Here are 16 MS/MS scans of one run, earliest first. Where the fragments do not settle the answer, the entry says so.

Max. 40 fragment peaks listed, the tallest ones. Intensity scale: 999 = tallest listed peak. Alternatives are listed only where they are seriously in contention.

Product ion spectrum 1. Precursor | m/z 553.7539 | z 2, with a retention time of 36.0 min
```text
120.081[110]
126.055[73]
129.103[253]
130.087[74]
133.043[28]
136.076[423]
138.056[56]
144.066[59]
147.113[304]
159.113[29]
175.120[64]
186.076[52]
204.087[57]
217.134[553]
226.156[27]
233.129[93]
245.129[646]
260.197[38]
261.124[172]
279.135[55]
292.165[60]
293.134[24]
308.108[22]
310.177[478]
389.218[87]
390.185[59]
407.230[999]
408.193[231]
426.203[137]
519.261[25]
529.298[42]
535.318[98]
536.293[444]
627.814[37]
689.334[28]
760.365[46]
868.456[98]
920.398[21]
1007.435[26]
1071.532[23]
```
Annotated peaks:
147.113,y1
260.197,y2
529.298,y5
689.334,y6
760.365,y7
920.398,y8
1007.435,y9
129.103,y1-H2O
130.087,y1-NH3
159.113,a2
133.043,C(cam) immonium
Sequence: VSC[+57.0215]AC[+57.0215]PN[+0.9840]GLK
Confidence in the match: highly likely, 85%
Alternatives: none found

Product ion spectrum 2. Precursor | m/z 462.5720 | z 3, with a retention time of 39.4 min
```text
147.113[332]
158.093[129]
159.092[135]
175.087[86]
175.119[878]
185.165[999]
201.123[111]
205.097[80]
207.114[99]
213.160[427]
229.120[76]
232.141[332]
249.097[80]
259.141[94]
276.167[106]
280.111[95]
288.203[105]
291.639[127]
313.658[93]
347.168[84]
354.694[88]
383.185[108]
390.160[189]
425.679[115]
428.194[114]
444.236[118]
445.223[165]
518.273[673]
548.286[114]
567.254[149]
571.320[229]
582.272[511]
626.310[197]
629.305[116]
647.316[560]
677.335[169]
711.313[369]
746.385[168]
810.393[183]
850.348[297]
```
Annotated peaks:
175.119,y1
288.203,y2
548.286,y4
677.335,y5
571.320,b5
354.694,b6++
158.093,y1-NH3
Sequence: RATIEHEMELR picked at isotope +1
Confidence in the match: almost certain, 99%
Alternatives: none found

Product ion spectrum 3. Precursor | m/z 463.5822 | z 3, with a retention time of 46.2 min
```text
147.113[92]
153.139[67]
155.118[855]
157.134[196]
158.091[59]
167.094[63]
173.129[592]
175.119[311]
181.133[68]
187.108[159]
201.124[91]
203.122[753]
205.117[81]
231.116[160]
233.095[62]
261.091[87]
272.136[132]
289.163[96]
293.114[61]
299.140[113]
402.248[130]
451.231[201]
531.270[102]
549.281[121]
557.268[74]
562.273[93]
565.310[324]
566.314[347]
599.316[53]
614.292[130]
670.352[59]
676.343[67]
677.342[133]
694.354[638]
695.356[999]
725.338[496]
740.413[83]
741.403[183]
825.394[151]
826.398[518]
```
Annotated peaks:
147.113,y1
557.268,y5
670.352,y6
549.281,b5
531.270,b5-H2O
167.094,a1
Sequence: H[+57.0215]GPISVAIDASHK
Confidence in the match: less likely, 20%
Alternatives: [+57.0215]-HGPISVAIDASHK, less likely, 15%
Positional isomers that this scan does not fully resolve.

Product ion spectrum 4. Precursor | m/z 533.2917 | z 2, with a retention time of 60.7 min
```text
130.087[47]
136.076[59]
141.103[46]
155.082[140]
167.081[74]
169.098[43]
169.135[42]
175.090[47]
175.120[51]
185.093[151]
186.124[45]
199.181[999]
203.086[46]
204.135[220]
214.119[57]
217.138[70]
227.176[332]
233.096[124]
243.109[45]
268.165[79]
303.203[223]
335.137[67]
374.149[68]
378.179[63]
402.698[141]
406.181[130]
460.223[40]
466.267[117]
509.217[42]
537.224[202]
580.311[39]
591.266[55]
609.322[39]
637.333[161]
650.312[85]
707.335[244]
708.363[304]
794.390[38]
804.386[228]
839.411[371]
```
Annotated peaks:
609.322,y5
214.119,b2
130.087,y1-NH3
186.124,a2
136.076,Y immonium
Sequence: VNIEYGLEK picked at isotope +1
Confidence in the match: less likely, 25%
Alternatives: none found

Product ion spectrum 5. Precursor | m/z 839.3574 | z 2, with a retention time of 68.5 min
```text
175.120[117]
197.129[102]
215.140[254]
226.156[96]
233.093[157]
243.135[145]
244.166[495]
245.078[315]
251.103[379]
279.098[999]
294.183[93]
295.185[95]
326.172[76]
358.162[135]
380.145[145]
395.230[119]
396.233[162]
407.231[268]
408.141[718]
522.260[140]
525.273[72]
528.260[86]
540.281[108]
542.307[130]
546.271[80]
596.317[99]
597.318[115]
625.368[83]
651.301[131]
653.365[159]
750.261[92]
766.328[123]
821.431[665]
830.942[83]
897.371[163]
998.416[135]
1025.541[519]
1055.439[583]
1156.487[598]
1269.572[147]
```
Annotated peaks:
244.166,y2
407.231,y3
522.260,y4
651.301,y5
766.328,y6
897.371,y7
998.416,y8
1055.439,y9
1156.487,y10
1269.572,y11
279.098,b2
408.141,b3
226.156,y2-H2O
251.103,a2
380.145,a3
197.129,int(LT-H2O)
215.140,int(LT)
243.135,int(EL)
245.078,int(DE)
358.162,int(DEL)
Sequence: YDELTGTMDEDYPK picked at isotope +1
Confidence in the match: almost certain, 99%
Alternatives: none found

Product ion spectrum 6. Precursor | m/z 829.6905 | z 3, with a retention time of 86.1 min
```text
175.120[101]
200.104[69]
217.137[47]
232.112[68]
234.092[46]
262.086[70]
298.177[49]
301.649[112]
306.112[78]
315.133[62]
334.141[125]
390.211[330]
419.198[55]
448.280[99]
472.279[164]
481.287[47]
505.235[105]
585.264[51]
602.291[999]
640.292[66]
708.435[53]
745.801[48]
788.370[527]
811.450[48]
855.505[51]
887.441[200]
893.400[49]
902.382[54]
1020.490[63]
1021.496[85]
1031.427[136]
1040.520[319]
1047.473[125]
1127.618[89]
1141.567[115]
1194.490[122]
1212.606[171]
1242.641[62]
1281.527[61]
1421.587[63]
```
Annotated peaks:
175.120,y1
390.211,y4
505.235,y5
602.291,y6
301.649,y6++
788.370,y7
887.441,y8
1047.473,y9
262.086,b2
640.292,b6
902.382,b8
1031.427,b9
1194.490,b10
1281.527,b11
585.264,y6-NH3
1421.587,b13-H2O
234.092,a2
Sequence: C[+57.0215]TAGLHFDEYSGTC[+57.0215]VWPDSAGR picked at isotope +1
Confidence in the match: almost certain, 99%
Alternatives: none found

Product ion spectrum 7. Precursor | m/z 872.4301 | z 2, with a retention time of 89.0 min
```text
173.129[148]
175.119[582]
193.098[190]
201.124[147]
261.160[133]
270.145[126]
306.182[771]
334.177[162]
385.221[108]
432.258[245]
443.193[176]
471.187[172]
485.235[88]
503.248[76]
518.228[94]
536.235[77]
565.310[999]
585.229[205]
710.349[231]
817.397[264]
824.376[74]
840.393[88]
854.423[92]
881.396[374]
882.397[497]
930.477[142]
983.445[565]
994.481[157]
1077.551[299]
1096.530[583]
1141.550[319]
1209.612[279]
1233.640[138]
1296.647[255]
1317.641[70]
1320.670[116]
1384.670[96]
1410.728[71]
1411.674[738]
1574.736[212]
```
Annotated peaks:
175.119,y1
824.376,y6
881.396,y7
994.481,y8
1141.550,y9
1384.670,y12
201.124,b2
503.248,b6
817.397,y7-CH4SO
930.477,y8-CH4SO
1077.551,y9-CH4SO
1233.640,y11-CH4SO
1320.670,y12-CH4SO
270.145,b3-H2O
485.235,b6-H2O
173.129,a2
882.397,y7 iso1
Sequence: VTSASGVFLGSWM[+15.9949]QTR picked at isotope +1
Confidence in the match: highly likely, 90%
Alternatives: VTSASGVFLGSW[+15.9949]MQTR picked at isotope +1, less likely, 10%
Positional isomers that this scan does not fully resolve.

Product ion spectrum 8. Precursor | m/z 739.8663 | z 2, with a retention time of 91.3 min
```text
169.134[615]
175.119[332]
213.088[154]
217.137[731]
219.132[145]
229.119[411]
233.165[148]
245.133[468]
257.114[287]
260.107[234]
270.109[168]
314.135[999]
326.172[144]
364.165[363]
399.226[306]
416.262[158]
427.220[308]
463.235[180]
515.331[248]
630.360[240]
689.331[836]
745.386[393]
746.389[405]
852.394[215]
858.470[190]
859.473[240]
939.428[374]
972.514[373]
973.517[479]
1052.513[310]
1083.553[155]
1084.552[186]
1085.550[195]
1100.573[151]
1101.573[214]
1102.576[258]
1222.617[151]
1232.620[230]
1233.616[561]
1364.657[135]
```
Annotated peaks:
364.165,y3
463.235,y4
689.331,y6
852.394,y7
939.428,y8
1052.513,y9
1222.617,y11
257.114,b2
314.135,b3
427.220,b4
229.119,a2
399.226,a4
326.172,int(PEV)
Sequence: [+26.0157]-TEGLLSYPEVC[+57.0215]GK
Confidence in the match: more likely than not, 80%
Alternatives: none found

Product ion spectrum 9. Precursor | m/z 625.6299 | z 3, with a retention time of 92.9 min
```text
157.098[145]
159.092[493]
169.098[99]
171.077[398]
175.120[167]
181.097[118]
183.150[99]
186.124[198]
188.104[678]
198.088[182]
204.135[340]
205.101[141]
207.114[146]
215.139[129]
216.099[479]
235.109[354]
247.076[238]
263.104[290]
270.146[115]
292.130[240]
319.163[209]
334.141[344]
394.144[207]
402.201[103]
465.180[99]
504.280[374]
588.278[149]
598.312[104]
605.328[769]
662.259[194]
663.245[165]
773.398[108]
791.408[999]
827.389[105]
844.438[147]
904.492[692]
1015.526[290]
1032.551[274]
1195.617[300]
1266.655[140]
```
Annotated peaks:
204.135,y2
319.163,y3
504.280,y4
605.328,y5
791.408,y6
904.492,y7
1032.551,y8
1195.617,y9
598.312,y9++
1266.655,y10
216.099,b2
186.124,y2-H2O
773.398,y6-H2O
1015.526,y8-NH3
198.088,b2-H2O
662.259,b6-H2O
663.245,b6-NH3
188.104,a2
207.114,int(AY-CO)
235.109,int(AY)
247.076,int(MD)
263.104,int(DF)
292.130,int(YQ)
334.141,int(DFA)
394.144,int(MDF)
402.201,int(TK[+57.0215]D)
465.180,int(MDFA)
588.278,int(WTK[+57.0215]D)
159.092,W immonium
Sequence: NTMDFAYQLWTK[+57.0215]DGK
Confidence in the match: more likely than not, 75%
Alternatives: none found

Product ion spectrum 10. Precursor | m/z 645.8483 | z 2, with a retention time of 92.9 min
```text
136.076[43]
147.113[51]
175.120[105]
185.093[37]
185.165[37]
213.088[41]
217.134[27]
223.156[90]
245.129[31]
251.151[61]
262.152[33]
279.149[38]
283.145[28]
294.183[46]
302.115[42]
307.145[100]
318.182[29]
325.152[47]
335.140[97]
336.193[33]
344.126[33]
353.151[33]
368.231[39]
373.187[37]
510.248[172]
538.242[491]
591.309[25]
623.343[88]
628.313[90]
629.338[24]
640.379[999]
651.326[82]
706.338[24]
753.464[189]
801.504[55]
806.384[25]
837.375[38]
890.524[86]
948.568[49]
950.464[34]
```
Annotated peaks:
175.120,y1
640.379,y6
753.464,y7
890.524,y8
302.115,b3
538.242,b5
651.326,b6
368.231,y3-NH3
510.248,a5
185.093,int(SP)
223.156,int(HI-CO)
251.151,int(HI)
Sequence: FN[-17.0265]GVHIPASPLR
Confidence in the match: about even, 40%
Alternatives: none found

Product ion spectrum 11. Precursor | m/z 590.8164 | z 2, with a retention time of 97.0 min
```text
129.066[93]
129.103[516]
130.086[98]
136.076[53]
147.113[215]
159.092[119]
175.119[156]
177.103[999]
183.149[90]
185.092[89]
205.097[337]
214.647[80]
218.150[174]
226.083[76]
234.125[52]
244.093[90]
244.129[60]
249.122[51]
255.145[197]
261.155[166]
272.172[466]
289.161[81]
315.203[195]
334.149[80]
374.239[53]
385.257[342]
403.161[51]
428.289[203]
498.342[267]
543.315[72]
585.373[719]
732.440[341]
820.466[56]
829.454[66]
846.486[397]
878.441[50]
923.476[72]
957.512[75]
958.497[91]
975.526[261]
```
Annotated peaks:
175.119,y1
272.172,y2
385.257,y3
498.342,y4
585.373,y5
732.440,y6
846.486,y7
975.526,y8
205.097,b2
255.145,y2-NH3
829.454,y7-NH3
957.512,y8-H2O
958.497,y8-NH3
177.103,a2
226.083,int(EN-H2O)
244.093,int(EN)
Sequence: GFENFSILPR picked at isotope +1
Confidence in the match: almost certain, 99%
Alternatives: none found

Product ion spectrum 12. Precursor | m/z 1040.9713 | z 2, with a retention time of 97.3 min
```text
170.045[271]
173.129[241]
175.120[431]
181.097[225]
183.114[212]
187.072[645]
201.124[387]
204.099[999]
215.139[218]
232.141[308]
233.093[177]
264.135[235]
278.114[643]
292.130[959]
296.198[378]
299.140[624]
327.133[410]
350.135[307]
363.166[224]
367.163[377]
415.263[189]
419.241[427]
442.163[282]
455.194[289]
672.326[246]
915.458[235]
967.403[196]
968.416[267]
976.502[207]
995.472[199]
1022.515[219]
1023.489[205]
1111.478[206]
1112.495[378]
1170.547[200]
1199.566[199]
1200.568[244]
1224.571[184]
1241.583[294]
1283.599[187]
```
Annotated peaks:
204.099,y2
367.163,y3
201.124,b2
915.458,b8
187.072,y2-NH3
350.135,y3-NH3
183.114,b2-H2O
296.198,b3-H2O
1170.547,b11-H2O
1241.583,b12-H2O
173.129,a2
363.166,int(AYQ)
455.194,int(YQY)
Sequence: VTITAENWDGTAYQYYNA picked at isotope +1
Confidence in the match: highly likely, 90%
Alternatives: none found

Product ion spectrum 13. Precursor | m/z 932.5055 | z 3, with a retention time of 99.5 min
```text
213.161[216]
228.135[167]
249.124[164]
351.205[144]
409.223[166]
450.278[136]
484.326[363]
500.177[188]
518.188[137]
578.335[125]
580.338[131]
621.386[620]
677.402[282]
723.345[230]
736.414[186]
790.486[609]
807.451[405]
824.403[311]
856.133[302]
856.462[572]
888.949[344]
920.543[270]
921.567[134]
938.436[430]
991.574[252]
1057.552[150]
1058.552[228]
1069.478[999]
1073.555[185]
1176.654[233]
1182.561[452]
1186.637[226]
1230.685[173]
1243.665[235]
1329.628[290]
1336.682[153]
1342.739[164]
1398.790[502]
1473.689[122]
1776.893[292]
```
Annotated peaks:
484.326,y4
621.386,y5
736.414,y6
807.451,y7
920.543,y8
991.574,y9
1176.654,y11
1336.682,y12
1776.893,y18
888.949,y18++
1186.637,y24++
856.133,y26+++
228.135,b3
578.335,b7
677.402,b8
351.205,int(GVPP)
856.462,y26+++ iso1
Sequence: AGVPPGVVNILPGSGAAC[+57.0215]GQALADHPLVR picked at isotope +2
Confidence in the match: highly likely, 90%
Alternatives: none found

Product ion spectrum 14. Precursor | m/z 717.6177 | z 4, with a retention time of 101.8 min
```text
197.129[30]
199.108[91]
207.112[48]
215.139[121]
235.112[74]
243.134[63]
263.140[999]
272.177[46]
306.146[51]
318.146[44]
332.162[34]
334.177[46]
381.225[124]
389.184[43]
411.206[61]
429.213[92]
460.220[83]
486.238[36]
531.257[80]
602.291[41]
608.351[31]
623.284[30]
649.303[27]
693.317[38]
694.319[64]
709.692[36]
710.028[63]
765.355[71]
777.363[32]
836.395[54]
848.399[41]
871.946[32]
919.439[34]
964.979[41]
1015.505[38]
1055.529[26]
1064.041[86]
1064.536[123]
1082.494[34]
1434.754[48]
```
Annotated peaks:
381.225,y3
608.351,y5
1434.754,y12
871.946,y15++
964.979,y16++
1015.505,y17++
1064.041,y18++
709.692,y18+++
243.134,b2
429.213,b3
411.206,b3-H2O
215.139,a2
486.238,int(TPTW)
710.028,y18+++ iso1
1064.536,y18++ iso1
Sequence: EIWLPTPTWGNHPQIC[+57.0215]NTLNLPHK picked at isotope +1
Confidence in the match: highly likely, 90%
Alternatives: none found

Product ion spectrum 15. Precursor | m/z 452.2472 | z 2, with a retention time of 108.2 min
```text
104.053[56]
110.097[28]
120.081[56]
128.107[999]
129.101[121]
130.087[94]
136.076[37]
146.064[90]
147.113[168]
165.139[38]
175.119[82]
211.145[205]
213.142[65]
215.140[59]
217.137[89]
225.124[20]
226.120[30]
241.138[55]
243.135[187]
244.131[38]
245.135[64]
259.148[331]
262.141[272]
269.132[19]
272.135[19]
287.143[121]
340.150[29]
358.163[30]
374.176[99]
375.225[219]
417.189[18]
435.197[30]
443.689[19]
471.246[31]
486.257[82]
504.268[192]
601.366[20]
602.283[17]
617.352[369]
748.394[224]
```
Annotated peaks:
147.113,y1
262.141,y2
375.225,y3
504.268,y4
617.352,y5
748.394,y6
287.143,b2
129.101,y1-H2O
130.087,y1-NH3
244.131,y2-H2O
486.257,y4-H2O
269.132,b2-H2O
128.107,a1
259.148,a2
215.140,int(IE-CO)
217.137,int(MI-CO)
225.124,int(IE-H2O)
243.135,int(IE)
245.135,int(MI)
340.150,int(ELD-H2O)
358.163,int(ELD)
374.176,int(MIE)
471.246,int(IELD)
104.053,M immonium
Sequence: [+42.0106]-LMIELDK
Confidence in the match: more likely than not, 80%
Alternatives: none found

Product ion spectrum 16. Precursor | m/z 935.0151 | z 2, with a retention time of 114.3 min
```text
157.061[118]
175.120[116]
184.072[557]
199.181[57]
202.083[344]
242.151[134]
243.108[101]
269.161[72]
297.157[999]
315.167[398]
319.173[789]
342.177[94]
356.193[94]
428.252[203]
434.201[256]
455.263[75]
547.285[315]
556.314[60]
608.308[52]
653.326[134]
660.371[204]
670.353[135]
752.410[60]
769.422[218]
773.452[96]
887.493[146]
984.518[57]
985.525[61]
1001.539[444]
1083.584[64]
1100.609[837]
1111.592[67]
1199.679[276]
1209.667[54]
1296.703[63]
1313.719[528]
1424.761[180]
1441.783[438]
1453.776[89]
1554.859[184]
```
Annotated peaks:
175.120,y1
319.173,y3
434.201,y4
547.285,y5
660.371,y6
773.452,y7
887.493,y8
1001.539,y9
1100.609,y10
1199.679,y11
1313.719,y12
1441.783,y13
1554.859,y14
202.083,b2
315.167,b3
428.252,b4
556.314,b5
670.353,b6
769.422,b7
1209.667,b11
984.518,y9-NH3
1083.584,y10-NH3
1296.703,y12-NH3
1424.761,y13-NH3
184.072,b2-H2O
297.157,b3-H2O
653.326,b6-NH3
242.151,int(IQ)
243.108,int(QN)
342.177,int(QNV)
356.193,int(IQN)
455.263,int(IQNV)
985.525,y9-NH3 iso1
Sequence: [+57.0215]-GSIIQNVVNNLIIDGSR
Confidence in the match: more likely than not, 70%
Alternatives: none found

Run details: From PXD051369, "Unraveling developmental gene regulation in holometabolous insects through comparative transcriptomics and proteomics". Source organism: Bombyx mori. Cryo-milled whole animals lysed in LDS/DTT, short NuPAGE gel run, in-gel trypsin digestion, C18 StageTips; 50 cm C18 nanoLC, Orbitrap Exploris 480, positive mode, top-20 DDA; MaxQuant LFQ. Experimental condition: material: whole animal; time: pupa, day 3 post-pupation; stage: pupa. The proteins were cleaved with trypsin. Acquisition details: instrument Orbitrap Exploris 480, fragmentation HCD.